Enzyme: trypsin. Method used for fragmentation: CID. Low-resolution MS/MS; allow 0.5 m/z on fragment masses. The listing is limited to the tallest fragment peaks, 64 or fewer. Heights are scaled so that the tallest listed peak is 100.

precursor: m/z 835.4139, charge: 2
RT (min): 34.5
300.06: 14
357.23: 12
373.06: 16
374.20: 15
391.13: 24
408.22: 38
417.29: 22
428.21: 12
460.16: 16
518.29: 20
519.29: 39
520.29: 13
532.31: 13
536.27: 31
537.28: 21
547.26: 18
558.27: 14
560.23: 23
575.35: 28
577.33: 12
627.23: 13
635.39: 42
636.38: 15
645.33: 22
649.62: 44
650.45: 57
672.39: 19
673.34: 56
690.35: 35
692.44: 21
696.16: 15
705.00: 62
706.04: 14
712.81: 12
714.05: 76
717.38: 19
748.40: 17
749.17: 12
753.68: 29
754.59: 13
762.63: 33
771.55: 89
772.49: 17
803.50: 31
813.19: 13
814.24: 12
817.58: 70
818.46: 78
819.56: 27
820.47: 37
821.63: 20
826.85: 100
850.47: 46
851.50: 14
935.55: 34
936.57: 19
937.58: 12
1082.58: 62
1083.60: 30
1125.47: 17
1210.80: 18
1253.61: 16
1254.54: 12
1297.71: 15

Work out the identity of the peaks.
373.06 [b3]; 417.29 [y4]; 460.16 [b4]; 560.23 [a5]; 649.62 [y11^2]; 692.44 [y6]; 714.05 [y12^2]; 717.38 [b6-18]; 762.63 [b13^2 or y13-18^2]; 771.55 [y13^2]; 820.47 [y7]; 821.63 [y7 M+1]; 826.85 [precursor-18^2]; 850.47 [b7]; 851.50 [b7 M+1]; 935.55 [y8]; 936.57 [y8 M+1]; 1082.58 [y9]; 1083.60 [y9 M+1]; 1125.47 [b9]; 1210.80 [y10]; 1253.61 [b10]; 1254.54 [b10 M+1]; 1297.71 [y11]

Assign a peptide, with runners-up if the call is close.
(cam)-ADESKFDQFKGNVK
Estimated probability: 85%
Next best: nothing close

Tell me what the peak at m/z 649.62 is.
Peak m/z 649.62 -> y11^2: the last 11 residues (SKFDQFKGNVK), charge 2+.

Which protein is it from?
UPF0337 protein SAV1625 (SAV1625, Q99TM4), residues 2 to 15.